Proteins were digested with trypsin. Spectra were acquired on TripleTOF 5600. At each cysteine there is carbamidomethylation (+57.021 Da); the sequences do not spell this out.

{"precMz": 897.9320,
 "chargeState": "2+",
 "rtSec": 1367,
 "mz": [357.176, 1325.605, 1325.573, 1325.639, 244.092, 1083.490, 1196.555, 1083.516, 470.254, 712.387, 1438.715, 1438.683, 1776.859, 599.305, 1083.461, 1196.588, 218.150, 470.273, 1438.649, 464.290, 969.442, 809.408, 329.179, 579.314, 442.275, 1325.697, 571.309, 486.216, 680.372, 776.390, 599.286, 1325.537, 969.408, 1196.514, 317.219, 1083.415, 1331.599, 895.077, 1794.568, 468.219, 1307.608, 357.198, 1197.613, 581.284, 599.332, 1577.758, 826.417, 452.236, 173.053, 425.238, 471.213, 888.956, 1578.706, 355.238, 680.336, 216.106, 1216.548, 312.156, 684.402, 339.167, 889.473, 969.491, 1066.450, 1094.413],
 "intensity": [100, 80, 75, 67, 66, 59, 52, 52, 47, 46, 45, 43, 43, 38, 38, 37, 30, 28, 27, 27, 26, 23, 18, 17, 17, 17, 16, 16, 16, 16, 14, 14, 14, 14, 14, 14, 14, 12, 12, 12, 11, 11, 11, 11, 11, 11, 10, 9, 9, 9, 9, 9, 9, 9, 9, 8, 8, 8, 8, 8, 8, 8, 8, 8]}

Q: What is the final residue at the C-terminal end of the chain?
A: It is lysine (K).

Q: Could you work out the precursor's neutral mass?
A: 1793.849 Da, from (m/z − 1.00728) × 2.

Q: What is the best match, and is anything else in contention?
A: DGALIELNCETDFVAK
Probability: 0.99
Could also be: none

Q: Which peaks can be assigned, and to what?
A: 218.150 -> y2, 317.219 -> y3, 464.290 -> y4, 579.314 -> y5, 680.372 -> y6, 809.408 -> y7, 969.442 -> y8, 1083.490 -> y9, 1196.555 -> y10, 1325.605 -> y11, 1438.683 -> y12, 776.390 -> y13++, 173.053 -> b2, 244.092 -> b3, 357.176 -> b4, 470.254 -> b5, 599.305 -> b6, 712.387 -> b7, 826.417 -> b8, 1216.548 -> b11, 1331.599 -> b12, 1066.450 -> y9-NH3, 1307.608 -> y11-H2O, 339.167 -> b4-H2O, 581.284 -> b6-H2O, 329.179 -> a4, 571.309 -> a6